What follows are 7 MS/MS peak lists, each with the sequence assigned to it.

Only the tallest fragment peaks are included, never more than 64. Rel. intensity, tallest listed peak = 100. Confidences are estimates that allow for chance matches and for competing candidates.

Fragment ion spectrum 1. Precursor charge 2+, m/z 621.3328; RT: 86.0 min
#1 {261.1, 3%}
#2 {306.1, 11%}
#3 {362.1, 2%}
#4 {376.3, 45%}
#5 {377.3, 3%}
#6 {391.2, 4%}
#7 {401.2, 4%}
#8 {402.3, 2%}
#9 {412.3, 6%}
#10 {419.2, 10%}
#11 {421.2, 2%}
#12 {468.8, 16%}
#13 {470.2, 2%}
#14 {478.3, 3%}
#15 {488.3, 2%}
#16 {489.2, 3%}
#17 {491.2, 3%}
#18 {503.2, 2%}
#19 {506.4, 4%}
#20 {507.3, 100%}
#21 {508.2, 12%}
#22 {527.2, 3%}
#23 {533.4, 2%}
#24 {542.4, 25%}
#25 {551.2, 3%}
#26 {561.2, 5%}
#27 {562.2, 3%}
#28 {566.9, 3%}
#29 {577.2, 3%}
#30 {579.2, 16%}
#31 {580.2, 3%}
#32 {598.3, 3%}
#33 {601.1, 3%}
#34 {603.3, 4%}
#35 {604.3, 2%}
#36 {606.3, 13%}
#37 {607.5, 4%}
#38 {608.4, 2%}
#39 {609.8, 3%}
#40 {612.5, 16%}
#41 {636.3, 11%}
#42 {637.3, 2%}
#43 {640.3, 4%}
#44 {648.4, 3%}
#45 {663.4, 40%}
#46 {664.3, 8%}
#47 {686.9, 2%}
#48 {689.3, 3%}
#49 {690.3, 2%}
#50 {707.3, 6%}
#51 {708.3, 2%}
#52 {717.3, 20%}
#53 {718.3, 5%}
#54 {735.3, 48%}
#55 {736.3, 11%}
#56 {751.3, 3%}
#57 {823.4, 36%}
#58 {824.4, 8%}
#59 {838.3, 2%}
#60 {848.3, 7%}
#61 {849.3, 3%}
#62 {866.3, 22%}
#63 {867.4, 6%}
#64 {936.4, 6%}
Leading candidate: SAFLC(+57.02)GVMK(+229.16)
Confidence: 0.99
Peaks accounted for: b3 at 306.1 | y1 at 376.3 | y1 13C at 377.3 | a4 at 391.2 | b4-H2O at 401.2 | b4-H2O 13C at 402.3 | b4 at 419.2 | y6^2+ at 468.8 | y2-H2O at 489.2 | y2 at 507.3 | y2 13C at 508.2 | y7^2+ at 542.4 | a5 at 551.2 | b5-H2O at 561.2 | b5 at 579.2 | b5 13C at 580.2 | y3 at 606.3 | y3 13C at 607.5 | prec-H2O^2+ at 612.5 | b6 at 636.3 | b6 13C at 637.3 | y4 at 663.4 | y4 13C at 664.3 | a7 at 707.3 | b7-H2O at 717.3 | b7-H2O 13C at 718.3 | b7 at 735.3 | b7 13C at 736.3 | y5 at 823.4 | y5 13C at 824.4 | b8-H2O at 848.3 | b8-H2O 13C at 849.3 | b8 at 866.3 | b8 13C at 867.4 | y6 at 936.4

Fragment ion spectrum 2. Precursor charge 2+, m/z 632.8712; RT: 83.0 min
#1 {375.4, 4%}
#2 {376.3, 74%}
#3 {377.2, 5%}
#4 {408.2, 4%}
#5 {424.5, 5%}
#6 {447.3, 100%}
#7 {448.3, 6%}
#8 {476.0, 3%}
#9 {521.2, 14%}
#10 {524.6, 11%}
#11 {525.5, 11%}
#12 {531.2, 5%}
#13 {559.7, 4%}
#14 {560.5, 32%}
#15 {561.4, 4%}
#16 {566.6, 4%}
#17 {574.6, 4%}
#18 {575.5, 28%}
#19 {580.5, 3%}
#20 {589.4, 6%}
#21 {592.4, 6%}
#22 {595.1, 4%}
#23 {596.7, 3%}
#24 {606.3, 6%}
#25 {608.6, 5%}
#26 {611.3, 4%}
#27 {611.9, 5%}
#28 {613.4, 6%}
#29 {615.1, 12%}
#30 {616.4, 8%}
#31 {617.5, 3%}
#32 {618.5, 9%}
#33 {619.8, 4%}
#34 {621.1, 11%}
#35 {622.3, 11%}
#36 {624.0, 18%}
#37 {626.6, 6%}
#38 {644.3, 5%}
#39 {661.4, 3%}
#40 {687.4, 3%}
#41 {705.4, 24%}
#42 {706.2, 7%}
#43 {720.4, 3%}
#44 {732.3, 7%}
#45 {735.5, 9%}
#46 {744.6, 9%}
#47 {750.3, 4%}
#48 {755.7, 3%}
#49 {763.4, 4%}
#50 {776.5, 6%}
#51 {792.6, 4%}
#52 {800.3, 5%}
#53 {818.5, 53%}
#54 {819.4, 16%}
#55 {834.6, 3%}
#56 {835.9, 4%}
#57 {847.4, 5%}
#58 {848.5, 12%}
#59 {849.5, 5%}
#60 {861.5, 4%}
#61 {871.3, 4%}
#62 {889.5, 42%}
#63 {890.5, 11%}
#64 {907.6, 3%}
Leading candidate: LDEYIAIAK(+229.16)
Confidence: 0.98
Peaks accounted for: y1 at 376.3 | y1 13C at 377.2 | y2 at 447.3 | y2 13C at 448.3 | b4 at 521.2 | y3 at 560.5 | y3 13C at 561.4 | b5-H2O at 616.4 | b5-H2O 13C at 617.5 | prec-H2O^2+ at 624.0 | b6-H2O at 687.4 | b6 at 705.4 | b6 13C at 706.2 | y5 at 744.6 | b7-H2O at 800.3 | b7 at 818.5 | b7 13C at 819.4 | b8 at 889.5 | b8 13C at 890.5 | y6 at 907.6

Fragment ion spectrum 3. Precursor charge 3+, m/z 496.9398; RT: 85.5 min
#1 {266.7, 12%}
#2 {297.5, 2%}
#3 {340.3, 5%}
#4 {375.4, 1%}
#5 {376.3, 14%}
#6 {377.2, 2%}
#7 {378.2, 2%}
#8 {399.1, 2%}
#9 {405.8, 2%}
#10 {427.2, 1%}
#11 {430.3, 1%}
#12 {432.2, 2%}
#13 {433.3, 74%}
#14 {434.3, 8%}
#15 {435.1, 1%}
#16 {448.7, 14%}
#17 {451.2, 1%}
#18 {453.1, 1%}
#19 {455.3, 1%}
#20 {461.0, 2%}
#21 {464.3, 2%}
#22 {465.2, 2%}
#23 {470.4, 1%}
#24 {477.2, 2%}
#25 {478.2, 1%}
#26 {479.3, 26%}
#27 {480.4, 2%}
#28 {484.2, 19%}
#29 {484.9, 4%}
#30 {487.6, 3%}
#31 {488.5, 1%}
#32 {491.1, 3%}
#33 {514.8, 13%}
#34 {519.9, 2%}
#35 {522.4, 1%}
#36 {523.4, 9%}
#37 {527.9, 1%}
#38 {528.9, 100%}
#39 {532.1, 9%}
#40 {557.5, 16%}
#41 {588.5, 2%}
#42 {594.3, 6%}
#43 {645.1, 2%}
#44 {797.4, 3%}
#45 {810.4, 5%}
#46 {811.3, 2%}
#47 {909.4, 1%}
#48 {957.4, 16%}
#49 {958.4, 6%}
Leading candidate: AFHPDLEFVGK(+229.16)
Confidence: 0.99
Peaks accounted for: y3^2+ at 266.7 | y4^2+ at 340.3 | y1 at 376.3 | y1 13C at 377.2 | y2 at 433.3 | y2 13C at 434.3 | b8^2+ at 479.3 | prec-H2O^3+ at 491.1 | b9-H2O^2+ at 519.9 | b9^2+ at 528.9 | b10^2+ at 557.5 | b7 at 810.4 | b7 13C at 811.3 | b8 at 957.4 | b8 13C at 958.4

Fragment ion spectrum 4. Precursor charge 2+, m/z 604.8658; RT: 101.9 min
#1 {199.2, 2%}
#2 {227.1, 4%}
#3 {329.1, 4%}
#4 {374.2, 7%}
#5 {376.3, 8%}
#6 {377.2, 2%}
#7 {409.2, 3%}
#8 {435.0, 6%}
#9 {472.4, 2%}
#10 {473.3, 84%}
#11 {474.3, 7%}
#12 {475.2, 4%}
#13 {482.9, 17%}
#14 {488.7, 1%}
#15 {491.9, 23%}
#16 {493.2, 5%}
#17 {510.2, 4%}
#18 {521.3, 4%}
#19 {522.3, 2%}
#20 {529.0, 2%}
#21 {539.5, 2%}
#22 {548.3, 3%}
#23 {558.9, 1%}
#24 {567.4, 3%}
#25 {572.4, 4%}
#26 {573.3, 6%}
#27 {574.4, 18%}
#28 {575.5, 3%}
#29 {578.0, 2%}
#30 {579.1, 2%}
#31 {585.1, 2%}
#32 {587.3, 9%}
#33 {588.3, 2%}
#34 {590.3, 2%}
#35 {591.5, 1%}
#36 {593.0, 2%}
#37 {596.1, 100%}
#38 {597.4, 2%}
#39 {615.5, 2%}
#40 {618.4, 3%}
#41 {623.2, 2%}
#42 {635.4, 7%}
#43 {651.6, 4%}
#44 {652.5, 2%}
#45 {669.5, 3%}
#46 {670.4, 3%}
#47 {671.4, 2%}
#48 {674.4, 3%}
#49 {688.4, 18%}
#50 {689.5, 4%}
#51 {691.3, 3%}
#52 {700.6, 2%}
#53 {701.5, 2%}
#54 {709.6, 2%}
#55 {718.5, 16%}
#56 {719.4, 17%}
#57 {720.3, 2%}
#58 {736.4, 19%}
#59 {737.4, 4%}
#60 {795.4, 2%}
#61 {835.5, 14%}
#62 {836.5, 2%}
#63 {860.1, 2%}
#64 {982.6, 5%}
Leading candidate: ILFFNTPK(+229.16)
Confidence: 0.99
Peaks accounted for: a2 at 199.2 | b2 at 227.1 | b3 at 374.2 | y1 at 376.3 | y1 13C at 377.2 | y2 at 473.3 | y2 13C at 474.3 | y6-H2O^2+ at 482.9 | y6^2+ at 491.9 | b4 at 521.3 | y7^2+ at 548.3 | y3 at 574.4 | y3 13C at 575.5 | prec-H2O^2+ at 596.1 | b5-NH3 at 618.4 | b5 at 635.4 | y4-H2O at 670.4 | y4 at 688.4 | y4 13C at 689.5 | b6-H2O at 718.5 | b6-NH3 at 719.4 | b6-NH3 13C at 720.3 | b6 at 736.4 | b6 13C at 737.4 | y5 at 835.5 | y5 13C at 836.5 | y6 at 982.6

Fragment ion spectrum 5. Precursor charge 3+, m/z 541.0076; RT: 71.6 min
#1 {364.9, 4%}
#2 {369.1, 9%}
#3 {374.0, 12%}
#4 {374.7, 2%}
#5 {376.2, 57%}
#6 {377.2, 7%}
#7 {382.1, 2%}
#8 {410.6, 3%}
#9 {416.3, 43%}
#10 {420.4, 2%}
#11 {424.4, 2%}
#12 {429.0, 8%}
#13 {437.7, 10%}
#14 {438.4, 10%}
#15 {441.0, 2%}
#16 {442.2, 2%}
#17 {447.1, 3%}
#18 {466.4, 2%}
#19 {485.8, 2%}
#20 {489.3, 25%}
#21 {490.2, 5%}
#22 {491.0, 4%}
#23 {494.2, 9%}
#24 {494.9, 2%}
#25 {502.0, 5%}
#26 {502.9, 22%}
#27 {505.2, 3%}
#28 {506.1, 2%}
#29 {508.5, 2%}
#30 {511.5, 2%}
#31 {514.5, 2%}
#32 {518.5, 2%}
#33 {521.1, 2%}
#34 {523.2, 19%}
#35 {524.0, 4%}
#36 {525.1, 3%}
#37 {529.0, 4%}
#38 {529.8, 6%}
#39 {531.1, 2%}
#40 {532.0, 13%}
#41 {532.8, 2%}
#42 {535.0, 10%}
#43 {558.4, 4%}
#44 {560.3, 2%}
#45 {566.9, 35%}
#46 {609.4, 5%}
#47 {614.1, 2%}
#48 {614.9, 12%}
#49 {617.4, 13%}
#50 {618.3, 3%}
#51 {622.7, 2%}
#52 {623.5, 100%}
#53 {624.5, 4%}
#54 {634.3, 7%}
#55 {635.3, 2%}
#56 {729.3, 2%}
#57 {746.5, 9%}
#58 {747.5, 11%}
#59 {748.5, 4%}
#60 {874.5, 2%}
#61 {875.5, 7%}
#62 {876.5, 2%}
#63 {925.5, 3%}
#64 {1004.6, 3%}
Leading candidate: K(+229.16)YLLQEQLK(+229.16)
Confidence: 0.90
Peaks accounted for: y4^2+ at 374.0 | y1 at 376.2 | y1 13C at 377.2 | y5^2+ at 437.7 | b5^2+ at 438.4 | y2 at 489.3 | y2 13C at 490.2 | b6^2+ at 502.9 | prec-H2O^3+ at 535.0 | b7^2+ at 566.9 | y3 at 617.4 | y3 13C at 618.3 | b8^2+ at 623.5 | b3 at 634.3 | b3 13C at 635.3 | y4 at 746.5 | b4 at 747.5 | b4 13C at 748.5 | y5 at 874.5 | b5 at 875.5 | b5 13C at 876.5 | b6 at 1004.6

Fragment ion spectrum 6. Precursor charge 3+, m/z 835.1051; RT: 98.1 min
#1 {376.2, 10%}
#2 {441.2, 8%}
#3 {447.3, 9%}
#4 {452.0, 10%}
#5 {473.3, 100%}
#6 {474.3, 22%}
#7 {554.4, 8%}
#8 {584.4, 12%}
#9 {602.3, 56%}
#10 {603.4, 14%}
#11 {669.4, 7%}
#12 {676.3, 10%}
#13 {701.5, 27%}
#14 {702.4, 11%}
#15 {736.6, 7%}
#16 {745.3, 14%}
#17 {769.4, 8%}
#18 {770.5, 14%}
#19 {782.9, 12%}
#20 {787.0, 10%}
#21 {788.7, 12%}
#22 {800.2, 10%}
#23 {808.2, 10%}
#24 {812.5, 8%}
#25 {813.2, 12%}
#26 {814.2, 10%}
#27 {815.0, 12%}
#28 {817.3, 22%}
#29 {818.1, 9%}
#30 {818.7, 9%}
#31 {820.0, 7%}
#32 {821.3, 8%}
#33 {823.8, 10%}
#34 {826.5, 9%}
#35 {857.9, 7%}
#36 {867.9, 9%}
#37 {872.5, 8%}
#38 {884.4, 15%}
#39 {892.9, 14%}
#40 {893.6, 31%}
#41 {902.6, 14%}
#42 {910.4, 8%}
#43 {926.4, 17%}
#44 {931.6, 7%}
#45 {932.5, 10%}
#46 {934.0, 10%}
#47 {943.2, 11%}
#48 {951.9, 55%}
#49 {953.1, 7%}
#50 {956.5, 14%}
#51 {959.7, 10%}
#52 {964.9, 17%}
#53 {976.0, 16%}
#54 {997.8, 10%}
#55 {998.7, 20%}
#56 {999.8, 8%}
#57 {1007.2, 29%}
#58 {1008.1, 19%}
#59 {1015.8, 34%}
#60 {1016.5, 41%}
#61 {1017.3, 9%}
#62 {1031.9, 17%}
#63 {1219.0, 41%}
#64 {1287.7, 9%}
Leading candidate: IVDIIDTTGSGDVNTATEVEPK(+229.16)
Confidence: 0.99
Peaks accounted for: y1 at 376.2 | b4 at 441.2 | y2 at 473.3 | y2 13C at 474.3 | b5 at 554.4 | y3-H2O at 584.4 | y3 at 602.3 | y3 13C at 603.4 | b6 at 669.4 | y4 at 701.5 | y4 13C at 702.4 | y12^2+ at 745.3 | b7 at 770.5 | b16^2+ at 787.0 | y13^2+ at 788.7 | y5-H2O at 812.5 | y14^2+ at 817.3 | y15^2+ at 867.9 | b9-H2O at 910.4 | y6 at 931.6 | b19^2+ at 951.9 | b20-H2O^2+ at 1007.2 | b20^2+ or b10 at 1015.8

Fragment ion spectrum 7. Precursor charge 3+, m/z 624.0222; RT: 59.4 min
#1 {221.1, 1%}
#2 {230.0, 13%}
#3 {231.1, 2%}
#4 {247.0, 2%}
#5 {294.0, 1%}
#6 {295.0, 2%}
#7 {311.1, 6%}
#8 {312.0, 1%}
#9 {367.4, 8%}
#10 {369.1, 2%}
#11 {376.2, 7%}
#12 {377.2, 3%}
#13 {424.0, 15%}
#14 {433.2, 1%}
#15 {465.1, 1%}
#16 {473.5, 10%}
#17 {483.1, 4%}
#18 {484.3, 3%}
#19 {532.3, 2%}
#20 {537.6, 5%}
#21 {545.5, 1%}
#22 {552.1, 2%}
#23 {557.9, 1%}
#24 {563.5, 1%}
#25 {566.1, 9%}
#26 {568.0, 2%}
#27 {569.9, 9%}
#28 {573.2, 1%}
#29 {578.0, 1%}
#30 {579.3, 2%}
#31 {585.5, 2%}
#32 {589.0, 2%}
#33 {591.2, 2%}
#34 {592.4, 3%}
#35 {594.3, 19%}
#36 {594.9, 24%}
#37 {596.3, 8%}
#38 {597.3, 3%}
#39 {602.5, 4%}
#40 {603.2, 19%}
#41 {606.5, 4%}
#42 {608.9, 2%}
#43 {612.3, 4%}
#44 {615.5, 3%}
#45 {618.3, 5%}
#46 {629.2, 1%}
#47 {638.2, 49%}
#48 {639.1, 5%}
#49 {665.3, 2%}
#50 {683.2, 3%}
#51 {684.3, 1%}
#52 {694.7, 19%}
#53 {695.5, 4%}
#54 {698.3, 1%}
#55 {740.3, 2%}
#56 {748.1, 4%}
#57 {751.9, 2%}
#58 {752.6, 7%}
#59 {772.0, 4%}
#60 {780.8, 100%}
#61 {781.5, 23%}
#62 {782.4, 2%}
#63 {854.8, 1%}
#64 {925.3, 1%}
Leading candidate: YM(+15.99)GDLSGGQVLK(+229.16)K(+229.16)
Confidence: 0.99
Peaks accounted for: b2 at 311.1 | y2^2+ at 367.4 | y1 at 376.2 | y3^2+ at 424.0 | y4^2+ at 473.5 | b4 at 483.1 | y5^2+ at 537.6 | y6^2+ at 566.1 | y7^2+ at 594.3 | b5 at 596.3 | b5 13C at 597.3 | y8^2+ at 638.2 | b6 at 683.2 | b6 13C at 684.3 | y9^2+ at 694.7 | b12^2+ at 748.1 | y11^2+ at 780.8

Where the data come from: Material from Homo sapiens was analysed. Experimental condition: strain: SH-SY5Y; material: cell lysate; extract: streptavidin enrichment of probe-labelled proteins. Proteins were digested with trypsin. Spectra were acquired by CID fragmentation; the instrument was Orbitrap Fusion Lumos. The fragment scans are low resolution (about ±0.5 m/z).